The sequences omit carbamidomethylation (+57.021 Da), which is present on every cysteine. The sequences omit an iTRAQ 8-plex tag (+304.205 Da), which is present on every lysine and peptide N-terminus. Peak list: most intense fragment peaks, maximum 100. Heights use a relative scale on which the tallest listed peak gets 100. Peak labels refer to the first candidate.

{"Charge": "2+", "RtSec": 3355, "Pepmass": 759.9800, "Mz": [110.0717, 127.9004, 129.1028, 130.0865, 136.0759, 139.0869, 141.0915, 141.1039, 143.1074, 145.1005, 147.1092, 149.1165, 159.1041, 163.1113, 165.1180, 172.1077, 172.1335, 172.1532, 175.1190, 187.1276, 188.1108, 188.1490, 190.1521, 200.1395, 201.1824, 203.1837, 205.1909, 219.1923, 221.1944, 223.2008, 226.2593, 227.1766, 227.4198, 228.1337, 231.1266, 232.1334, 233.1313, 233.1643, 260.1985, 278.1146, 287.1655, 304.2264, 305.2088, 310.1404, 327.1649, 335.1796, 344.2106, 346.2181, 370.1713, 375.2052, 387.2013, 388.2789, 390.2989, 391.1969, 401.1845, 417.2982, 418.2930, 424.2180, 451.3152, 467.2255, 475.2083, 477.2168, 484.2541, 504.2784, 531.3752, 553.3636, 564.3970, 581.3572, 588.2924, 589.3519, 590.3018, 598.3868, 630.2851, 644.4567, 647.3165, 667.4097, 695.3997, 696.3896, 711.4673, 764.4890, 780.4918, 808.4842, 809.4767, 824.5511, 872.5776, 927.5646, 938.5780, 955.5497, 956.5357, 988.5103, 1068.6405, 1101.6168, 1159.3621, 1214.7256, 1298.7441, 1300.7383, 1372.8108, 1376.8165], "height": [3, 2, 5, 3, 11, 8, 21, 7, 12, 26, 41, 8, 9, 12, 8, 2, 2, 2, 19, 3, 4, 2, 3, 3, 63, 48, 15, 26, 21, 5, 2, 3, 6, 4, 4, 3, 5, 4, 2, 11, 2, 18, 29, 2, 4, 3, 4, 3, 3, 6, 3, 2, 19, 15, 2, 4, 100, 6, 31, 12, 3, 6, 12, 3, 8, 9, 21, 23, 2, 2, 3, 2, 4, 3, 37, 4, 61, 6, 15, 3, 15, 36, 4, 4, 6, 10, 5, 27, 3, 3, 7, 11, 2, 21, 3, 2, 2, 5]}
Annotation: 451.3152: y1, 564.3970: y2, 711.4673: y3, 824.5511: y4, 418.2930: b1, 581.3572: b2, 695.3997: b3, 808.4842: b4, 955.5497: b5, 1068.6405: b6, 390.2989: a1, 553.3636: a2, 667.4097: a3, 780.4918: a4, 391.1969: int. YNL, 136.0759: imm. Y, 305.2088: tag ion
Peptide call: LYNLFLK 0.99
Chemical formula: C60[13C]14H119N15[15N]2O16 | Calculated mass: 1517.9431 Da | Intensity explained: 39% | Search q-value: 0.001

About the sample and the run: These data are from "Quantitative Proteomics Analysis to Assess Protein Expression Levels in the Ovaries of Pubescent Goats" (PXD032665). Species sampled: Capra hircus. Conditions of this sample: strain: Anhui white goat; material: ovary; itraq mix: prepubertal and pubertal ovaries. enzyme=trypsin. Instrument used: Q Exactive HF.